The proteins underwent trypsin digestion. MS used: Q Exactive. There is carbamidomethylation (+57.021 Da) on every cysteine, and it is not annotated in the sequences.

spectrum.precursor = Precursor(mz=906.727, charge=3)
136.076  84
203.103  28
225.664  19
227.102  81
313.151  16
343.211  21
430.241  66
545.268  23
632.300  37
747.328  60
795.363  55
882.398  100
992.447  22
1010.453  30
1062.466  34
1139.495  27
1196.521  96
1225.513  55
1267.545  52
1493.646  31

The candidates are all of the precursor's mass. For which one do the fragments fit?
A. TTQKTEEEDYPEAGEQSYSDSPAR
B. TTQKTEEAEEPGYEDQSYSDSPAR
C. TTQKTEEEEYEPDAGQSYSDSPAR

Candidate A. Matching the b and y ions to the spectrum gives 15 for A, 8 for B and 8 for C.

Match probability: 0.99
Fragment ions: 136.076 -> imm. Y, 203.103 -> b2, 227.102 -> internal PE, 313.151 -> b3-H2O, 343.211 -> y3, 430.241 -> y4, 545.268 -> y5, 632.300 -> y6, 747.328 -> y14^2+, 795.363 -> y7, 882.398 -> y8, 992.447 -> y9-H2O, 1010.453 -> y9, 1062.466 -> b9, 1139.495 -> y10, 1196.521 -> y11, 1225.513 -> b10, 1267.545 -> y12, 1493.646 -> y14